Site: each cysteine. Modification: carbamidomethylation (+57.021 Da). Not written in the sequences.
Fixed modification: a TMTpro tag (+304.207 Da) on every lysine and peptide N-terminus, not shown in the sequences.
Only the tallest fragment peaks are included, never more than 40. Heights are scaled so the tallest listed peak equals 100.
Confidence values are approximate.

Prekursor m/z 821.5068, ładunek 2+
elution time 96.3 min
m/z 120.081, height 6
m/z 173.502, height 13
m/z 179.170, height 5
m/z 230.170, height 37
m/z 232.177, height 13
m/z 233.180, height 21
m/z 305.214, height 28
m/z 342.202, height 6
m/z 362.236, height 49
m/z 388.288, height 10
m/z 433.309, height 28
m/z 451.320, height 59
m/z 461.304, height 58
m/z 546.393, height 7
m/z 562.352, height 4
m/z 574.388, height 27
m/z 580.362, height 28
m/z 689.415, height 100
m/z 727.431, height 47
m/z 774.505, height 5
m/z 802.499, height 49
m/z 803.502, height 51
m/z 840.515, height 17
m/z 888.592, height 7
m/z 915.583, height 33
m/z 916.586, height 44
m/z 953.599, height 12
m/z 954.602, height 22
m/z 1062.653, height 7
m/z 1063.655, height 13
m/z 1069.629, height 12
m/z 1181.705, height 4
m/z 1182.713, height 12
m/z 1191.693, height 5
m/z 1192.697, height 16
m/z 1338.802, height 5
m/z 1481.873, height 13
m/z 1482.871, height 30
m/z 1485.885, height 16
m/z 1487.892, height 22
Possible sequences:
  GVIDLIFEK (prob. 0.99)
Modified residues: only the fixed ones | Theoretical neutral mass: 1640.9998 Da | Precursor error: -0.5 ppm | Matched intensity: 67% | Cleavages seen: 8 of 8 | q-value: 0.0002 | Precursor neutral mass: 1640.999 Da
Interpreted peaks:
120.081: imm. F
305.214: whole tag
342.202: int. IDL
362.236: b1
433.309: a2
451.320: y1
461.304: b2
546.393: a3
562.352: y2-H2O
574.388: b3
580.362: y2
689.415: b4
727.431: y3
774.505: a5
802.499: b5
803.502: b5 iso1
840.515: y4
915.583: b6
953.599: y5
1062.653: b7
1181.705: y7
1191.693: b8

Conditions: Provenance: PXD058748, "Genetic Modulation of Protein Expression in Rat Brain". Organism(s): Rattus norvegicus. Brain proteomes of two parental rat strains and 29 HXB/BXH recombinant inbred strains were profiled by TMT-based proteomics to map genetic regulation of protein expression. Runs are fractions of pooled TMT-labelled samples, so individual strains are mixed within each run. Digestion of the proteins employed trypsin. Run on Orbitrap Fusion, fragmented with HCD.